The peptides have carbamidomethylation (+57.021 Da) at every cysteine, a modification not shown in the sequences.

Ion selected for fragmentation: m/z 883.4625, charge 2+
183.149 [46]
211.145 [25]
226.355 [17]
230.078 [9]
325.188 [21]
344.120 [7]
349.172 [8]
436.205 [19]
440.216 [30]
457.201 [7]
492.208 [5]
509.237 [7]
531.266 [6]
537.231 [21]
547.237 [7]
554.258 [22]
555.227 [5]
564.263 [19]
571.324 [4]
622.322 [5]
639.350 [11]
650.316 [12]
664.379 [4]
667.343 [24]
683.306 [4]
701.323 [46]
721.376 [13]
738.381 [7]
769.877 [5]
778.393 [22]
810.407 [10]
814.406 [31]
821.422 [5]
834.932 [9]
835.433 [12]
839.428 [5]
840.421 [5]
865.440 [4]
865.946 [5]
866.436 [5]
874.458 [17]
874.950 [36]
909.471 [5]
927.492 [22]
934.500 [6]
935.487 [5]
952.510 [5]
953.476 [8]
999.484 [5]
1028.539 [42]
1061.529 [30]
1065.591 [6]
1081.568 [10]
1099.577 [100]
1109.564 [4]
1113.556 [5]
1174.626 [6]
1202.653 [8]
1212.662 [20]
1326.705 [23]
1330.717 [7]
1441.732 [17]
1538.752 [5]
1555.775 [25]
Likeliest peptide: PLNDNIATLLHQSSDK
Match probability: 0.99
Runners-up: none found
Molecular formula: C75H124N22O27
Monoisotopic mass: 1764.9006 Da
From protein: Myosin-9 (MYH9, P35579)
Position in protein: 591-606
Cleavage: one end was not made by the enzyme
Annotated peaks:
183.149 [46] <a2>
211.145 [25] <b2>
226.355 [17] <none>
230.078 [9] <int ND>
325.188 [21] <b3>
344.120 [7] <int NDN>
349.172 [8] <y3>
436.205 [19] <y4>
440.216 [30] <b4>
457.201 [7] <none>
492.208 [5] <none>
509.237 [7] <none>
531.266 [6] <none>
537.231 [21] <b5-NH3>
547.237 [7] <y5-NH3>
554.258 [22] <b5>
555.227 [5] <none>
564.263 [19] <y5>
571.324 [4] <none>
622.322 [5] <none>
639.350 [11] <a6>
650.316 [12] <b6-NH3>
664.379 [4] <none>
667.343 [24] <b6>
683.306 [4] <y6-H2O>
701.323 [46] <y6>
721.376 [13] <y13^2>
738.381 [7] <b7>
769.877 [5] <y14-NH3^2>
778.393 [22] <y14^2>
810.407 [10] <b15^2>
814.406 [31] <y7>
821.422 [5] <b8-H2O>
834.932 [9] <y15^2>
835.433 [12] <y15^2 13C>
839.428 [5] <b8>
840.421 [5] <none>
865.440 [4] <none>
865.946 [5] <none>
866.436 [5] <none>
874.458 [17] <parent-H2O^2>
874.950 [36] <parent-NH3^2>
909.471 [5] <none>
927.492 [22] <y8>
934.500 [6] <b9-H2O>
935.487 [5] <b9-NH3>
952.510 [5] <b9>
953.476 [8] <none>
999.484 [5] <none>
1028.539 [42] <y9>
1061.529 [30] <none>
1065.591 [6] <b10>
1081.568 [10] <y10-H2O>
1099.577 [100] <y10>
1109.564 [4] <none>
1113.556 [5] <none>
1174.626 [6] <none>
1202.653 [8] <b11>
1212.662 [20] <y11>
1326.705 [23] <y12>
1330.717 [7] <b12>
1441.732 [17] <y13>
1538.752 [5] <y14-NH3>
1555.775 [25] <y14>

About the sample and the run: The sample was obtained from Homo sapiens. Experimental condition: strain: MCF7; material: cells; extract: pan-14-3-3 immunoprecipitation. The proteins were cleaved with trypsin. Setup: Orbitrap Exploris 480, HCD.